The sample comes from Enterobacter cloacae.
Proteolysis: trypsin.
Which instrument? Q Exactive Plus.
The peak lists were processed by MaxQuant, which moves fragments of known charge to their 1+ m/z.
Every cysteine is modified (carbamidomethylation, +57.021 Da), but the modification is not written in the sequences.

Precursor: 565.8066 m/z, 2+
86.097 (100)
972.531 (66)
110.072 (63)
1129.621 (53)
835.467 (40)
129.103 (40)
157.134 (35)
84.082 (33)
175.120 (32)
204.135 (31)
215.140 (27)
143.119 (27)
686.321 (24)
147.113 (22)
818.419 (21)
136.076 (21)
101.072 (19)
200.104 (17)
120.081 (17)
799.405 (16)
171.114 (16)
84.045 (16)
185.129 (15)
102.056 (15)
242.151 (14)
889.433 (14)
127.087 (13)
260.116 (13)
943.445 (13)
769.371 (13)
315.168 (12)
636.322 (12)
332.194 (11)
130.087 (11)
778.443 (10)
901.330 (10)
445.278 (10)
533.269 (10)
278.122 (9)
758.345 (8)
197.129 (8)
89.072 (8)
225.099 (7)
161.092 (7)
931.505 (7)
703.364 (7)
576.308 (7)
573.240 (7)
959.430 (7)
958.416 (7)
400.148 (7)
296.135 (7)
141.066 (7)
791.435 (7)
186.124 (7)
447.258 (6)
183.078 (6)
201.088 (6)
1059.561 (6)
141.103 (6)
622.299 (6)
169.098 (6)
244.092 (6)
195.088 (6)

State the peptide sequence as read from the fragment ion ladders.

The uncharged mass of the precursor at m/z 565.8066 (2+) is 1129.599 Da.

The y-ion series, read from the C-terminus, with a start of 19.018 (water plus a proton):
y1 147.113: +128.095 = K
y2 204.135: +57.022 = G
y3 332.194: +128.059 = Q
y4 445.278: +113.084 = L/I
y ion 778.443: +333.165 = a gap that could be F + W
y ion 835.467: +57.024 = G
y ion 972.531: +137.064 = H
y ion 1059.561: +87.030 = S
Taking the last y ion from MH+ leaves 71.04 = A

Starting from a proton (1.007), the b series reads from the N-terminus:
b ion 296.135: +295.128 = an unread stretch
b ion 573.240: +277.105 = a gap that could be N + Y
b ion 686.321: +113.081 = L/I
b ion 799.405: +113.084 = L/I
Subtract the last b ion from the whole peptide (MH+, less water): 313.19 = an unread stretch

Across the two ladders, b 573.240 to the complement of y 778.443: 220.07 = a gap that could be G + Y

What the steps support is ASHG[gap 220.07]LLQGK; they leave the rest open. Any L could be I.

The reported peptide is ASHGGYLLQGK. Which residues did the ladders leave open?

220.07: GY, 220.085 by calculation
The peptide's calculated mass is 1129.588 Da.

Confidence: 90%
Labelled peaks:
147.113: y1
204.135: y2
332.194: y3
445.278: y4
778.443: y7
835.467: y8
972.531: y9
1059.561: y10
296.135: b3
573.240: b6
686.321: b7
799.405: b8
129.103: y1-H2O
130.087: y1-NH3
186.124: y2-H2O
315.168: y3-NH3
141.066: b2-H2O
278.122: b3-H2O
195.088: internal HG
225.099: internal SH
242.151: internal LQ
447.258: internal GYLL
84.045: Q-NH3 immonium
84.082: K-NH3 immonium
86.097: L/I immonium
101.072: Q immonium
110.072: H immonium
136.076: Y immonium